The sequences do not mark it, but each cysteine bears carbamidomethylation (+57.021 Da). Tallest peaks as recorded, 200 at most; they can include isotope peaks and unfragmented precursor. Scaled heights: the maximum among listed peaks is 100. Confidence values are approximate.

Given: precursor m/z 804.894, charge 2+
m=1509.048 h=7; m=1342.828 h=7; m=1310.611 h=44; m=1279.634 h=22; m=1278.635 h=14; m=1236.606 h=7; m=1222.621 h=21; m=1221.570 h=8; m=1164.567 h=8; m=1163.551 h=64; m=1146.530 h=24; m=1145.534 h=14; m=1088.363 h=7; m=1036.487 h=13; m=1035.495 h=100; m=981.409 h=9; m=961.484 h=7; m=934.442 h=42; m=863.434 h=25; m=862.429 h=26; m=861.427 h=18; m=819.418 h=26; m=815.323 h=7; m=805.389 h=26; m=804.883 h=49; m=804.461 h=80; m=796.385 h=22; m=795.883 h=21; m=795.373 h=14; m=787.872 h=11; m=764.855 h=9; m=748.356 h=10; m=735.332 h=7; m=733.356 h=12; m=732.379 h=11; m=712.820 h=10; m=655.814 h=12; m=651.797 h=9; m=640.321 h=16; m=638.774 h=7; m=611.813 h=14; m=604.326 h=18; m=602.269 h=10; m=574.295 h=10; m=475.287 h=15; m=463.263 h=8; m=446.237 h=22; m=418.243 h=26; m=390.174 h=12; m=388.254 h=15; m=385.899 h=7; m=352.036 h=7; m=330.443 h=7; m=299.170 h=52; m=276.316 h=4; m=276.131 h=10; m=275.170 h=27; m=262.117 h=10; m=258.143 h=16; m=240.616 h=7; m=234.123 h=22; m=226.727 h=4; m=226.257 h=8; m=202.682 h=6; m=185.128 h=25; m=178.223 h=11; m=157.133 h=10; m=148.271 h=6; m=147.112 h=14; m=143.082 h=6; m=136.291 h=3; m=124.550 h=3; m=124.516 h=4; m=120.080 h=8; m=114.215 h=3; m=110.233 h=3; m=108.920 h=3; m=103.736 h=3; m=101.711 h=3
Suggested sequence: LANFQTDSQESIQK
Reliability: 0.99
Molecular formula: C68H109N19O26
Theoretical neutral mass: 1607.7791 Da
Precursor neutral mass: 1607.773 Da
Annotated peaks: 1035.495 y9, 1163.551 y10, 299.170 b3, 1310.611 y11, 934.442 y8, 275.170 y2, 819.418 y7, 418.243 a4, 185.128 b2, 1146.530 y10-NH3, 446.237 b4, 234.123 internal NF-CO, 796.385 precursor-H2O²⁺ isotope, 795.883 precursor-H2O²⁺, 604.326 y5, 258.143 y2-NH3, 388.254 y3, 475.287 y4, 1145.534 y10-H2O, 147.112 y1, 655.814 y11²⁺, 390.174 internal NFQ, 732.379 y6, 262.117 internal NF, 157.133 a2, 748.356 y13²⁺, 276.131 internal FQ, 574.295 b5, 120.080 imm. F

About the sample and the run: Recorded for this sample: run type: standard. Frag. method: HCD. Origin: chemical peptide synthesis.